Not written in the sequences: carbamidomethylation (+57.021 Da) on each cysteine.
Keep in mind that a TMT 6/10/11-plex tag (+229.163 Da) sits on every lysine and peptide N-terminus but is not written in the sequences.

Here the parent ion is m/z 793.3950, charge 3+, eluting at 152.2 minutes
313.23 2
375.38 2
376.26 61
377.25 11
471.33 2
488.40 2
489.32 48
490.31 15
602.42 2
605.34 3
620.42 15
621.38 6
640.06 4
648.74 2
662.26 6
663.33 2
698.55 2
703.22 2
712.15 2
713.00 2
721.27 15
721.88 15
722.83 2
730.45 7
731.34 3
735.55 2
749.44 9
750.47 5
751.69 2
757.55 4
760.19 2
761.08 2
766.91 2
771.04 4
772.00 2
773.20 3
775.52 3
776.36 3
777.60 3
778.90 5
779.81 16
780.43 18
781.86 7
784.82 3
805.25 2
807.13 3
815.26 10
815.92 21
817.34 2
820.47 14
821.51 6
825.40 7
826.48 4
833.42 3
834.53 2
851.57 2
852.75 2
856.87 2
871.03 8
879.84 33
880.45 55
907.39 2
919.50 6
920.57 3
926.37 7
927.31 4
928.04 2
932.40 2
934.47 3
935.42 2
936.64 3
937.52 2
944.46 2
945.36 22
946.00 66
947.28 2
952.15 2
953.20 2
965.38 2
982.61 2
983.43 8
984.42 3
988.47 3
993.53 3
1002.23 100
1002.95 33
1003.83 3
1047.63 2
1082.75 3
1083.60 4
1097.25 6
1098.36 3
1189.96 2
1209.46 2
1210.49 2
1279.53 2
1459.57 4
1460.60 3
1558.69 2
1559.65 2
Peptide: DSTEYTGPESYVAEMIK (0.90)
Modifications: only the fixed ones; Theoretical neutral mass: 2377.1765 Da; Mass error: -5.6 ppm; Bond coverage: 12 of 16; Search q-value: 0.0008; Species: Homo sapiens; Measured neutral mass: 2377.163 Da; Order not fixed by the main ion series: D1-E4, P8-E9
Ion assignments: 376.26 (y1); 489.32 (y2); 620.42 (y3); 749.44 (y4); 375.38 (y4++); 820.47 (y5); 919.50 (y6); 1082.75 (y7); 662.26 (b4); 825.40 (b5); 926.37 (b6); 983.43 (b7); 1209.46 (b9); 605.34 (b9++); 648.74 (b10++); 1459.57 (b11); 730.45 (b11++); 1558.69 (b12); 779.81 (b12++); 815.26 (b13++); 879.84 (b14++); 945.36 (b15++); 1002.23 (b16++); 602.42 (y3-H2O); 721.27 (b11-H2O++); 871.03 (b14-H2O++); 377.25 (y1 iso1); 490.31 (y2 iso1); 621.38 (y3 iso1); 663.33 (b4 iso1); 750.47 (y4 iso1); 821.51 (y5 iso1); 826.48 (b5 iso1); 920.57 (y6 iso1); 927.31 (b6 iso1); 984.42 (b7 iso1); 1210.49 (b9 iso1); 1460.60 (b11 iso1); 1559.65 (b12 iso1)

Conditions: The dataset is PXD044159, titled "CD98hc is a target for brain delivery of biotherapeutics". Origin (species): Homo sapiens. The protease used was trypsin. Acquisition: CID on Orbitrap Fusion. Fragment m/z values are accurate only to about 0.5.